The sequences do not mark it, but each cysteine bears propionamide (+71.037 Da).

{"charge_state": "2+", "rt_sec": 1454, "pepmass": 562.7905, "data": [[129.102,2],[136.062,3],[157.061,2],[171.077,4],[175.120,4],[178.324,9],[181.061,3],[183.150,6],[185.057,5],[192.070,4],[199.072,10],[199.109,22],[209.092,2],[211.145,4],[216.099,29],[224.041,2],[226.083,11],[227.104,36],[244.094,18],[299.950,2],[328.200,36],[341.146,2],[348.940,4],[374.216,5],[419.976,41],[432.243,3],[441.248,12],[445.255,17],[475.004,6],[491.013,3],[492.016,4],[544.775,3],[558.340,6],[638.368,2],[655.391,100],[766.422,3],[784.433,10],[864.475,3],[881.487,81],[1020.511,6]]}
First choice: NEPEPIAAQR
Certainty: firm
Alternatives: n/a
Formula: C47H77N15O17
Calculated monoisotopic mass: 1123.5622 Da
Error: +3.8 ppm
Explained intensity: 78%
Bond coverage: 7 of 9
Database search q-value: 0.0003
Residues whose order the peaks leave open: N1-E2, A8-Q9
Peaks accounted for: y1 (175.120), y3 (374.216), y4 (445.255), y5 (558.340), y6 (655.391), y6++ (328.200), y7 (784.433), y8 (881.487), y8++ (441.248), b2 (244.094), b3 (341.146), y6-NH3 (638.368), y7-H2O (766.422), y8-H2O++ (432.243), b2-H2O (226.083), a2 (216.099), PI-CO internal (183.150), EP-CO internal (199.109), EP-H2O internal (209.092), PI internal (211.145), EP internal (227.104)

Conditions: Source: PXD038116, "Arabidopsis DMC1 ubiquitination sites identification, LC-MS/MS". In vitro ubiquitinated recombinant DMC1 reduced with DTT, alkylated with acrylamide, FASP trypsin digestion; nanoLC (EASY-nLC 1200, C18) on Orbitrap Fusion Lumos, data-dependent HCD MS/MS. The protease here was trypsin. The instrument was Orbitrap Fusion Lumos.